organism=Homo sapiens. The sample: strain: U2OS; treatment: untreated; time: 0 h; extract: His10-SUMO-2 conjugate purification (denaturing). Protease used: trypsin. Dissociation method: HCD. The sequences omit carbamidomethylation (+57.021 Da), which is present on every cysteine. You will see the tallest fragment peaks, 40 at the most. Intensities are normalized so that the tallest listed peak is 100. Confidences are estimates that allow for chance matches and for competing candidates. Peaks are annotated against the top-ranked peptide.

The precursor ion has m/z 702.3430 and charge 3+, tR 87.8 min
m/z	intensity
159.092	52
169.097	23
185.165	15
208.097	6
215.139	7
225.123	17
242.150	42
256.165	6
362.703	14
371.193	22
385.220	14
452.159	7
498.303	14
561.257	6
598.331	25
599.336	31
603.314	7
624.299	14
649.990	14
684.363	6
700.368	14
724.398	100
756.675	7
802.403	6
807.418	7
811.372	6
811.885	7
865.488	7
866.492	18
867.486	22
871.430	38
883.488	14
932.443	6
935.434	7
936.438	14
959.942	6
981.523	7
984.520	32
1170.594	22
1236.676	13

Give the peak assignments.
385.220 -> y3 | 498.303 -> y4 | 724.398 -> y6 | 362.703 -> y6^2+ | 871.430 -> y7 | 984.520 -> y8 | 1170.594 -> y9 | 811.372 -> y12^2+ | 932.443 -> y14^2+ | 242.150 -> b2 | 371.193 -> b3 | 935.434 -> b7 | 225.123 -> b2-NH3 | 452.159 -> internal CYQ | 159.092 -> imm W

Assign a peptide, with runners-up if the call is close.
#1 LQELCYQWLM[+15.9949]PELHTK (0.99)

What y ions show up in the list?
y3, y4, y6, y7, y8, y9, y12 and y14.

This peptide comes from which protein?
Zinc finger protein 397 (ZNF397, Q8NF99), residues 71 to 86.

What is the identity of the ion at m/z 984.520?
The ion y8 gives the peak at m/z 984.520; it corresponds to the last 8 residues (LMPELHTK), charge 1+.

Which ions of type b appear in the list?
b2, b3 and b7.